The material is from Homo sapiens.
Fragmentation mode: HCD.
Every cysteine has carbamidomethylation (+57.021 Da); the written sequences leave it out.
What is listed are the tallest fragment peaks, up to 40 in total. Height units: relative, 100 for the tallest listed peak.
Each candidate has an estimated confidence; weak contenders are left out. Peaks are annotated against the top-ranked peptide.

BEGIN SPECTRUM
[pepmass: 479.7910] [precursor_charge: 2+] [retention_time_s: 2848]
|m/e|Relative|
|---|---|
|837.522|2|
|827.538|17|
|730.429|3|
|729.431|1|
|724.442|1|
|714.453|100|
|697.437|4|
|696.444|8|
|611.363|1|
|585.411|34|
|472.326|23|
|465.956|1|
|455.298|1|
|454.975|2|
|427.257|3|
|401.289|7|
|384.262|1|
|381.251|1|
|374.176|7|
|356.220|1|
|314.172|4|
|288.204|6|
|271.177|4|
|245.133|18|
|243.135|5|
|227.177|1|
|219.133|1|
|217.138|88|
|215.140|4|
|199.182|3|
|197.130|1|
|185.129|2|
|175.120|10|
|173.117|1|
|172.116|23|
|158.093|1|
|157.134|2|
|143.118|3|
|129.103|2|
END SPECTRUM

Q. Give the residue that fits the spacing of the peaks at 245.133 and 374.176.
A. The match is glutamate (E): gap 129.043, residue mass 129.043.

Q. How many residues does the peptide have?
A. A total of 8 residues.

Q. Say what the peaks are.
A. [(175.120, "y1"), (288.204, "y2"), (401.289, "y3"), (472.326, "y4"), (585.411, "y5"), (714.453, "y6"), (827.538, "y7"), (245.133, "b2"), (374.176, "b3"), (158.093, "y1-17"), (271.177, "y2-17"), (384.262, "y3-17"), (455.298, "y4-17"), (696.444, "y6-18"), (217.138, "a2"), (157.134, "int. LA-28"), (185.129, "int. LA"), (199.182, "int. IL-28"), (215.140, "int. IE-28"), (227.177, "int. IL"), (243.135, "int. IE"), (314.172, "int. ELA"), (356.220, "int. IEL"), (427.257, "int. IELA")]

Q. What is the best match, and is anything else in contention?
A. MIELAILR
Confidence in the match: 0.99

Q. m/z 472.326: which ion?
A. The peak at m/z 472.326 is y4: the last 4 residues (AILR), charge 1+.

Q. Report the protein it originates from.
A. Dual specificity mitogen-activated protein kinase kinase 6 (MAP2K6, P52564), residues 247 to 254.